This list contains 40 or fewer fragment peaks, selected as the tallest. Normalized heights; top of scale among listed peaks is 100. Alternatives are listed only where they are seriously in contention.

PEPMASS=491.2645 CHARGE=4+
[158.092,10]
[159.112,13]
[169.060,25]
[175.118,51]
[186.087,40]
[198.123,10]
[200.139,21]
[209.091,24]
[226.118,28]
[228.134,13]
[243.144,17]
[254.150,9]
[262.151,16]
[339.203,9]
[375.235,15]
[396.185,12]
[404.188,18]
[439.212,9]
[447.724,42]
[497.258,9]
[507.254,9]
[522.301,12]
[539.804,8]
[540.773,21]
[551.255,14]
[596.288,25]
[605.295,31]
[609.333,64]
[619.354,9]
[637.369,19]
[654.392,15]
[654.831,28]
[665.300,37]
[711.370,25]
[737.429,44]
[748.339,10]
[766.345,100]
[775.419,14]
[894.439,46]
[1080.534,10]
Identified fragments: 175.12 (y1); 404.19 (y3); 551.26 (y4); 665.30 (y5); 766.35 (y6); 894.44 (y7); 447.72 (y7²⁺); 497.26 (y8²⁺); 1080.53 (y9); 540.77 (y9²⁺); 605.30 (y10²⁺); 654.83 (y11²⁺); 711.37 (y12²⁺); 775.42 (y13²⁺); 186.09 (b2); 654.39 (b6); 748.34 (y6-H2O); 439.21 (y7-NH3²⁺); 596.29 (y10-H2O²⁺); 169.06 (b2-NH3); 396.19 (b4-NH3); 262.15 (b5-H2O²⁺); 637.37 (b6-NH3); 158.09 (a2); 200.14 (NL-CO internal); 228.13 (NL internal); 243.14 (NK internal)
Proposed peptide: ANLNKLVESVKTNFNDR (confidence 99%)
Formula: C84H140N26O28
Calculated mass: 1961.0330 Da
Precursor mass error: -2.1 ppm
Intensity explained: 73%
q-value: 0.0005

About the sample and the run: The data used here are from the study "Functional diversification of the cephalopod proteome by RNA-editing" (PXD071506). The study covers Homo sapiens and Doryteuthis pealeii. Digestion: trypsin. Measured on Orbitrap Exploris 480 (HCD).